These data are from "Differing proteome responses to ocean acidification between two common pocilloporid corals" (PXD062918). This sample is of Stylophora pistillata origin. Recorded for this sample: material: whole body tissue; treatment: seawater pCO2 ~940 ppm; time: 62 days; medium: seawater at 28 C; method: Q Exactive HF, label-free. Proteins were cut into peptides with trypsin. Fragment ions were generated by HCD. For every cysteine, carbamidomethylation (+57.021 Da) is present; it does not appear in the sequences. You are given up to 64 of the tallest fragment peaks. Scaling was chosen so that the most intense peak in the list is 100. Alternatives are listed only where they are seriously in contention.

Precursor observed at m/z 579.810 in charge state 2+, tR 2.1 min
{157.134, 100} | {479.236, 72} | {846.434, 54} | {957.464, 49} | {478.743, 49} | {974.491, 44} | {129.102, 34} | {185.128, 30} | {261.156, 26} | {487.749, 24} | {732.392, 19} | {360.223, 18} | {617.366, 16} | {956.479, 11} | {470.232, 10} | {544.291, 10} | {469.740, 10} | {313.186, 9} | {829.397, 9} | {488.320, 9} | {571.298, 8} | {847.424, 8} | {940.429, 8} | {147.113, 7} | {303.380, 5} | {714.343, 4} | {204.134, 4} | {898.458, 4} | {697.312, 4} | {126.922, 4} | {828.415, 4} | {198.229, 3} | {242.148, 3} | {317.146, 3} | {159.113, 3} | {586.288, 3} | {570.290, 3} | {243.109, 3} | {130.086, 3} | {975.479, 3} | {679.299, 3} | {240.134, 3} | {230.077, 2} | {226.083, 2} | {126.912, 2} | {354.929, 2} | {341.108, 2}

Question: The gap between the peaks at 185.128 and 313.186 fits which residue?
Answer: A residue mass of 128.059, that of glutamine (Q), matches the observed gap of 128.058.

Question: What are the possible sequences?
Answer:
1) AIQNDEKVGGK (99%)

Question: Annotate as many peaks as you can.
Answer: a2 (157.134), y9-NH3++ (479.236), y8 (846.434), y9-NH3 (957.464), y9-H2O++ (478.743), y9 (974.491), y1-H2O (129.102), b2 (185.128), y3 (261.156), y9++ (487.749), y7 (732.392), y4 (360.223), y6 (617.366), y9-H2O (956.479), y10++ (544.291), b9-NH3++ (469.740), b3 (313.186), y8-NH3 (829.397), y5 (488.320), precursor-NH3++ (571.298), y1 (147.113), y2 (204.134), b8 (898.458), y8-H2O (828.415), internal IQ (242.148), internal QN (243.109), y1-NH3 (130.086), internal ND (230.077)

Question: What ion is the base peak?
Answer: m/z 157.134: a2, the first 2 residues (AI), charge 1+, minus CO.